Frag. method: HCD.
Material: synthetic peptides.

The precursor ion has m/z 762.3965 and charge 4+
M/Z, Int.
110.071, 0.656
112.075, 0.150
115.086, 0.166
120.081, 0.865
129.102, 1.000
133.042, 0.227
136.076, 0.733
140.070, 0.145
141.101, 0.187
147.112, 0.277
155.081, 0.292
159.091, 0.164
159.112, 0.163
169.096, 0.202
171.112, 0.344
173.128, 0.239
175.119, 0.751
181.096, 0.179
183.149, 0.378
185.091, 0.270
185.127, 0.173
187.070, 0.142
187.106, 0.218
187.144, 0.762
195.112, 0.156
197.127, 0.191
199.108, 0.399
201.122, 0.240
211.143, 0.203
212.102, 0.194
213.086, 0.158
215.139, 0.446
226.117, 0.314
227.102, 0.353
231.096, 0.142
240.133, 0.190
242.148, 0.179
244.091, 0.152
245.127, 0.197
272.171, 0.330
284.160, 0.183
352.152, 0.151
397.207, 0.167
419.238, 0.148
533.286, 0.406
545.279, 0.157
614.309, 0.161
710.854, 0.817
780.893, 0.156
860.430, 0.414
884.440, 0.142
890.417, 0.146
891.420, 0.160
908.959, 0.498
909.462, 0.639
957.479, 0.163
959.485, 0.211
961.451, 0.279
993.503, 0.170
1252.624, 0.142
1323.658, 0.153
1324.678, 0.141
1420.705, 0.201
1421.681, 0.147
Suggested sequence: TLSVELSGTAGLTPPTTPPHKANQDNPFR - 0.90
Modified residues: none
Formula: C133H212N38O44
Monoisotopic mass: 3045.5520 Da
Precursor error: +1.6 ppm
Share of listed intensity explained: 46%
Bond coverage: 12 of 28
Order taken from the database: T1-L2, S3-L12, P15-T17, P19-H20, N23-D25, P27-F28
Assignments: imm(H) 110.071 | imm(F) 120.081 | y1 175.119 | a2 187.144 | b2-H2O 197.127 | b2 215.139 | int(AGL) 242.148 | b3-H2O 284.160 | int(TPPT) 397.207 | y3 419.238 | y4 533.286 | y9 2+ 545.279 | y12 2+ 710.854 | y15 2+ 860.430 | y7 890.417 | y7 iso1 891.420 | y16 2+ 908.959 | y16 2+ iso1 909.462 | y17 2+ 959.485 | y8 961.451 | y11 1323.658 | y12 1420.705